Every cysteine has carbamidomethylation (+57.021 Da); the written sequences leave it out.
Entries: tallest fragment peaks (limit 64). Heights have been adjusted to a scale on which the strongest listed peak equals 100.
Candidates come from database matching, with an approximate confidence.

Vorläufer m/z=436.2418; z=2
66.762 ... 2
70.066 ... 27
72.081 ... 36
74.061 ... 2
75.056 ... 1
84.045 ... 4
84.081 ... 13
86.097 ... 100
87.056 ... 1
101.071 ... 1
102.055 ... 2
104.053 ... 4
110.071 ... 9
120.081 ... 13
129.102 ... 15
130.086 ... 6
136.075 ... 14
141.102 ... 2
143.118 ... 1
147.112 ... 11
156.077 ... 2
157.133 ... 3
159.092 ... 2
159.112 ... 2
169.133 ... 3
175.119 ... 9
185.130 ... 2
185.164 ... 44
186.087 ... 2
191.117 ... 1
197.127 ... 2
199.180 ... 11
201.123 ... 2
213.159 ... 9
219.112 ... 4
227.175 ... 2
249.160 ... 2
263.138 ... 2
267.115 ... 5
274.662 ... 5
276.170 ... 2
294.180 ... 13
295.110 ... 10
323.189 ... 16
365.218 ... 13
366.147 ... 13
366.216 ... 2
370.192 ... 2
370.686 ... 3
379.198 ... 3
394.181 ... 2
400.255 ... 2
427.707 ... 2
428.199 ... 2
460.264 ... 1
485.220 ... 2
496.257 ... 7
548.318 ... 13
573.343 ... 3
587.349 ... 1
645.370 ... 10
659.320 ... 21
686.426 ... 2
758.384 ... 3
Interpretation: LVYMAFK
Reliability: 99%
Also possible: -
Modified residues: none
Formula: C43H66N8O9S
Monoisotopic mass: 870.4673 Da
Precursor mass error: +1.9 ppm
Explained intensity: 69%
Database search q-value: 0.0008
Peptide ends: one end was not made by the enzyme
Order not fixed by the main ion series: none
Fragment ions: 86.097 L/I immonium, 185.164 a(2), 72.081 V immonium, 659.320 y(5), 129.102 y(1)-H2O, 136.075 Y immonium, 120.081 F immonium, 294.180 y(2), 366.147 int YMA, 84.081 K-NH3 immonium, 365.218 y(3), 147.112 y(1), 295.110 int YM, 213.159 b(2), 496.257 y(4), 130.086 y(1)-NH3, 267.115 int YM-CO, 219.112 int AF, 104.053 M immonium, 758.384 y(6), 276.170 y(2)-H2O, 263.138 int VY, 394.181 int VYM, 191.117 int AF-CO

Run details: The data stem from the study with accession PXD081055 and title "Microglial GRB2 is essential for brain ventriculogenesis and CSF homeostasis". The sample originates from Mus musculus. Cleavage enzyme: trypsin. Instrument: Q Exactive Plus, HCD.